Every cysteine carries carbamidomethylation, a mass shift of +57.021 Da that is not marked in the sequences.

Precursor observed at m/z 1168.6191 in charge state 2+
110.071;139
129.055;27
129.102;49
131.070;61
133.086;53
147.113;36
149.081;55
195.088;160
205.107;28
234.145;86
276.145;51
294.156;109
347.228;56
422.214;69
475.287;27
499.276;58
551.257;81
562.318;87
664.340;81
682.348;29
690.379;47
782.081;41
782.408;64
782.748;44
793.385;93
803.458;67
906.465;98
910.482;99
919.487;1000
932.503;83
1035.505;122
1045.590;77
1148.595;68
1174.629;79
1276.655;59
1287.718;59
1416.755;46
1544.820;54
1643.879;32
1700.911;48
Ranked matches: {"TQLRHGVQELEIELQSQLSK": "good"}
Mods: none
Molecular formula: C100H170N30O34
Error: -11.1 ppm
Matched intensity: 69%
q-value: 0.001
Protein: Keratin, type I cytoskeletal 9 (KRT9, P35527)
Location: 371-390
Protein's organism: Homo sapiens
Precursor neutral mass: 2335.224 Da
Peptide ends: one end was not made by the enzyme
Annotated peaks:
110.071;139 Imm-H
129.055;27 unknown
129.102;49 y1-H2O
131.070;61 unknown
133.086;53 unknown
147.113;36 y1
149.081;55 unknown
195.088;160 internal-HG
205.107;28 unknown
234.145;86 y2
276.145;51 unknown
294.156;109 internal-HGV
347.228;56 y3
422.214;69 internal-HGVQ
475.287;27 y4
499.276;58 unknown
551.257;81 unknown
562.318;87 y5
664.340;81 unknown
682.348;29 unknown
690.379;47 y6
782.081;41 unknown
782.408;64 unknown
782.748;44 unknown
793.385;93 unknown
803.458;67 y7
906.465;98 unknown
910.482;99 y16-H2O++
919.487;1000 y16++
932.503;83 y8
1035.505;122 unknown
1045.590;77 y9
1148.595;68 unknown
1174.629;79 y10
1276.655;59 unknown
1287.718;59 y11
1416.755;46 y12
1544.820;54 y13
1643.879;32 y14
1700.911;48 y15

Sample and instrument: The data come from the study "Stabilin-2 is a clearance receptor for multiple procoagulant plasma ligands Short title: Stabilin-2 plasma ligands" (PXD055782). Derived from Homo sapiens. Sample details: material: cultured cells incubated with human plasma; treatment: human plasma and biotin (TurboID proximity labeling); extract: streptavidin pull-down of biotinylated proteins. The proteins were cleaved with trypsin. Spectra from Q Exactive, fragmentation method HCD.